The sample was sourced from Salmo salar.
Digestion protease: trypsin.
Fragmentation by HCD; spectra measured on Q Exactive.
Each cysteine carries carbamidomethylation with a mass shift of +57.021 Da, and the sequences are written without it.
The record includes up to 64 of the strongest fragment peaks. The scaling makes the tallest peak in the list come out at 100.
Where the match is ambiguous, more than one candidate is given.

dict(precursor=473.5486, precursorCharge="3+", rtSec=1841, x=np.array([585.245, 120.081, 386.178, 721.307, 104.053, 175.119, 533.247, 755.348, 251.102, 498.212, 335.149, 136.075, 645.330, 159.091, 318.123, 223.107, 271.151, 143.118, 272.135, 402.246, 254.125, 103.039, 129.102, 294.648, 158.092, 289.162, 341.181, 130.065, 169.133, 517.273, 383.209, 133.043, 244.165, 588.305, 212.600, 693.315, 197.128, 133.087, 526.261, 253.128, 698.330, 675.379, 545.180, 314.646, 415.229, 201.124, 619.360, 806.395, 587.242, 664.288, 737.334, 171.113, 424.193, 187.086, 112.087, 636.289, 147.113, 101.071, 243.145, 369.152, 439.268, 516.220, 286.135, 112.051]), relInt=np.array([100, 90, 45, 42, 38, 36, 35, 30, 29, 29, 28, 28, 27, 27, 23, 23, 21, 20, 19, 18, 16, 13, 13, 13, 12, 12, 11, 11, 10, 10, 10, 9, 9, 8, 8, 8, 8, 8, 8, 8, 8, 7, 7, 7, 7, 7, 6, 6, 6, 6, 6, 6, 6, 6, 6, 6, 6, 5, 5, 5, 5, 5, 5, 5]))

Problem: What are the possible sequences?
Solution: NRDFMGLSYCR
Certainty: near certain, 99%

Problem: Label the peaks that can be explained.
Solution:
mz,ion
104.053,immonium M
112.087,immonium R-NH3
120.081,immonium F
133.043,immonium C(cam)
136.075,immonium Y
143.118,GL-CO internal
158.092,y1-NH3
171.113,GL internal
175.119,y1
201.124,LS internal
223.107,SY-CO internal
251.102,SY internal
254.125,b2-NH3
271.151,b2
272.135,RD internal
318.123,y2-NH3
335.149,y2
369.152,b3-NH3
386.178,b3
498.212,y3
516.220,b4-NH3
533.247,b4
585.245,y4
636.289,a5
664.288,b5
693.315,a6
698.330,y5
721.307,b6
737.334,y6-H2O
755.348,y6

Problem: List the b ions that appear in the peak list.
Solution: b2, b3, b4, b5 and b6.

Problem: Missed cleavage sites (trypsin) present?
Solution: Cleavage was missed after R2, for a total of 1.